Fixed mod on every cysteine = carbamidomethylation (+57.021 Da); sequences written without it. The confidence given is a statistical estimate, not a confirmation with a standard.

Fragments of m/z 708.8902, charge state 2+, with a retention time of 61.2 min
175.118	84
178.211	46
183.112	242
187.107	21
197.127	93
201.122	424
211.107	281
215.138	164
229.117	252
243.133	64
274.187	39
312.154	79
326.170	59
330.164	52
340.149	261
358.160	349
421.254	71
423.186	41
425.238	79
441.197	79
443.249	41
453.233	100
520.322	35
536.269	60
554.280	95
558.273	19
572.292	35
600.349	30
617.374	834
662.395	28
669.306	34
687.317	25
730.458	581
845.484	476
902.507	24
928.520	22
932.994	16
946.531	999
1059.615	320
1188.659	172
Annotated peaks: y1+ +R at 175.118; y2+ +V at 274.187; y3+ +F at 421.254; y4+ +V at 520.322; y5+ +P at 617.374; y6+ +L at 730.458; y7+ +D at 845.484; y8+ +T at 946.531; y9+ +I at 1059.615; y10+ +E at 1188.659; b2+ +EV at 229.117; b3+ +E at 358.160; b5+ +IT at 572.292; b6+ +D at 687.317; y5-NH3+ at 600.349; y8-H2O+ at 928.520; b2-H2O+ at 211.107; b3-H2O+ at 340.149; b4-H2O+ at 453.233; b5-H2O+ at 554.280; b6-H2O+ at 669.306; a2+ at 201.122; a3+ at 330.164; int PV at 197.127; int IT at 215.138; int EI at 243.133; int DLP at 326.170; int DLPV at 425.238; int VEIT at 443.249
Top hit: EVEITDLPVFVR [99%]
Modifications: none
Chemical formula: C65H105N15O20
Monoisotopic mass: 1415.7660 Da
Error: -0.1 ppm
Matched intensity: 90%
Residues whose order the peaks leave open: E1-V2

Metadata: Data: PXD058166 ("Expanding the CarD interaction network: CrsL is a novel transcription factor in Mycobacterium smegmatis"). The sample is from Mycolicibacterium smegmatis. Sample details: material: cells; genotype: CarD-FLAG; treatment: anhydrotetracycline induction; dose: 1 ng/mL anhydrotetracycline; time: exponential phase (6 h); medium: Middlebrook 7H9 with 0.2% glycerol and 0.05% Tween 80; extract: anti-FLAG immunoprecipitation eluate. Peptides were generated by digestion with trypsin. Instrument: Orbitrap Fusion Lumos (fragmentation by HCD).